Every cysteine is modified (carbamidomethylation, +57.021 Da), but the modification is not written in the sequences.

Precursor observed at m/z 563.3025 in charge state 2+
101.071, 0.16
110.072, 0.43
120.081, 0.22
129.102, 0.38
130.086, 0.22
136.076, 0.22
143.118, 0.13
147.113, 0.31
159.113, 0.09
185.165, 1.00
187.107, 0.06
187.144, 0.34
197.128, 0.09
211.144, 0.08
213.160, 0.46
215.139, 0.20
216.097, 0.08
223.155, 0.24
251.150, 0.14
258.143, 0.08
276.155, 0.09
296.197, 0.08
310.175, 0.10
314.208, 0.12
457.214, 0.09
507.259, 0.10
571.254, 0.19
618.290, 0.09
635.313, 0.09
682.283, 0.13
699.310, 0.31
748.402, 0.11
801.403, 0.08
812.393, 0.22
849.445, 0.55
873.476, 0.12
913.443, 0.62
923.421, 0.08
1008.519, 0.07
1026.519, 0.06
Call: VLTLQNM[Oxidation]YK
Reliability: confident
Theoretical neutral mass: 1124.5900 Da; Mass error: +0.4 ppm; Bond coverage: 8 of 8; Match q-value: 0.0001; Precursor neutral mass: 1124.590 Da
Assignments: 147.113 y1, 310.175 y2, 457.214 y3, 571.254 y4, 699.310 y5, 812.393 y6, 913.443 y7, 1026.519 y8, 213.160 b2, 314.208 b3, 129.102 y1-H2O, 130.086 y1-NH3, 507.259 y4-CH4SO, 635.313 y5-CH4SO, 682.283 y5-NH3, 748.402 y6-CH4SO, 849.445 y7-CH4SO, 1008.519 y8-H2O, 296.197 b3-H2O, 185.165 a2, 187.144 int(LT-CO), 197.128 int(LT-H2O), 215.139 int(LT), 101.071 immonium Q, 136.076 immonium Y

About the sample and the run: The sample was sourced from Danio rerio. Proteolysis was carried out with trypsin. Source instrument: Q Exactive. Multiply charged fragments may be listed at their singly charged m/z, since the data were charge-deconvoluted.